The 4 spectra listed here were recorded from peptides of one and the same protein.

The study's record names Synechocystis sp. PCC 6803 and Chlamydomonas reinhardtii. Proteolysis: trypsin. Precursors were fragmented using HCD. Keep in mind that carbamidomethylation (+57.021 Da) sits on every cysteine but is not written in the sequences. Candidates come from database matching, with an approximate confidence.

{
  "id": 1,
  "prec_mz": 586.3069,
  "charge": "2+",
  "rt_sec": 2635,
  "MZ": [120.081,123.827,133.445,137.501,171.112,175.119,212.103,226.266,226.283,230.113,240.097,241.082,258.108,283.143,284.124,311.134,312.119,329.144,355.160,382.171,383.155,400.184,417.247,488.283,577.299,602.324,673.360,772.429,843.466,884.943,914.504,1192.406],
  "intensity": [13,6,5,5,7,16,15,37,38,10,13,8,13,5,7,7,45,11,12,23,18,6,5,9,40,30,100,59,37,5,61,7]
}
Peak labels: 175.119: y1, 417.247: y3, 488.283: y4, 602.324: y5, 673.360: y6, 772.429: y7, 843.466: y8, 914.504: y9, 258.108: b2, 329.144: b3, 400.184: b4, 240.097: b2-18, 241.082: b2-17, 311.134: b3-18, 312.119: b3-17, 382.171: b4-18, 383.155: b4-17, 230.113: a2, 577.299: prec-18(2+), 171.112: internal AV
Sequence: QEAAVANALER [very high, 99%]

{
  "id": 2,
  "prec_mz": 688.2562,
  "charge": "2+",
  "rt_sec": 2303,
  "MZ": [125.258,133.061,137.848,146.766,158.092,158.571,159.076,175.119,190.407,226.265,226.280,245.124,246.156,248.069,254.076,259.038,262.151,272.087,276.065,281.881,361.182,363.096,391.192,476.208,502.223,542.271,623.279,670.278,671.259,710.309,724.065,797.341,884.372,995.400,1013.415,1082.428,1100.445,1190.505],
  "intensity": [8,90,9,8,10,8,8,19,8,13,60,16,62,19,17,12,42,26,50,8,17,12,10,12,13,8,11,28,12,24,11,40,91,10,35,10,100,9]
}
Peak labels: 175.119: y1, 246.156: y2, 361.182: y3, 476.208: y4, 623.279: y5, 710.309: y6, 797.341: y7, 884.372: y8, 1013.415: y9, 1100.445: y10, 276.065: b2, 363.096: b3, 158.092: y1-17, 995.400: y9-18, 1082.428: y10-18, 248.069: a2
Sequence: DCSESSSFDDAR [very high, 99%]

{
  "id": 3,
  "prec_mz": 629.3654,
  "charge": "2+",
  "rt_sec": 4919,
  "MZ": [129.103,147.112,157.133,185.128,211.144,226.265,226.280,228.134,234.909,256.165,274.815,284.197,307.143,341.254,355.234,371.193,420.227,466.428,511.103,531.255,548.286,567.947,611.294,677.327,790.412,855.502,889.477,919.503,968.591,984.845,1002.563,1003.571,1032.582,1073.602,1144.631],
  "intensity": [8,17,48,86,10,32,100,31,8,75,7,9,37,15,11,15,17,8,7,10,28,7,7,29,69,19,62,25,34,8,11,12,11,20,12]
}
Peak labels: 147.112: y1, 307.143: y2, 420.227: y3, 548.286: y4, 677.327: y5, 790.412: y6, 889.477: y7, 1002.563: y8, 1073.602: y9, 1144.631: y10, 185.128: b2, 256.165: b3, 129.103: y1-18, 531.255: y4-17, 157.133: a2, 284.197: internal ALV, 355.234: internal AALV, 371.193: internal IEQ, 1003.571: y8 isotope
Sequence: LAALVIEQLCK [very high, 99%]

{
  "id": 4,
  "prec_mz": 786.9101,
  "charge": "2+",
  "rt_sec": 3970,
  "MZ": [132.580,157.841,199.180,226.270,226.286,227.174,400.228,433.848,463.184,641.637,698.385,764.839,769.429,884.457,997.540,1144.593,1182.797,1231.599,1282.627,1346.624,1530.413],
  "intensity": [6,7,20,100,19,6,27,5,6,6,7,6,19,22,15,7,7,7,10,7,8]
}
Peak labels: 400.228: y4, 698.385: y7, 769.429: y8, 884.457: y9, 997.540: y10, 1231.599: y12, 1346.624: y13, 227.174: b2, 1282.627: y13-64, 199.180: a2, 463.184: internal IDSM(ox)
Sequence: IIDSM(ox)IDAGLQPGAR [high, 90%]

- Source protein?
  Uncharacterized protein (CHLRE_12g497350v5, A0A2K3D3G3, Chlamydomonas reinhardtii).